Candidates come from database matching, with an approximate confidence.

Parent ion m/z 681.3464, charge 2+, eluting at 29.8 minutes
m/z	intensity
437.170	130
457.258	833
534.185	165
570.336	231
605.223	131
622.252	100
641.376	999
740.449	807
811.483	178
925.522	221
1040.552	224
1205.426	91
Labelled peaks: 457.258 = y5 | 570.336 = y6 | 641.376 = y7 | 740.449 = y8 | 811.483 = y9 | 925.522 = y10 | 1040.552 = y11 | 437.170 = b4 | 622.252 = b6 | 534.185 = b5-17 | 605.223 = b6-17
Putative peptide: TGYDNAVALPAGGR - 0.99
PTMs: none | Matched intensity: 98% | Bond coverage: 7 of 13 | Precursor neutral mass: 1360.678 Da | Termini: one end was not made by the enzyme

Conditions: Sample organism: Arabidopsis thaliana. Sample details: strain: Col-0; time: 2.5 weeks growth; medium: soil, 16 hour photoperiod. Digestion enzyme: trypsin. Run on Q Exactive.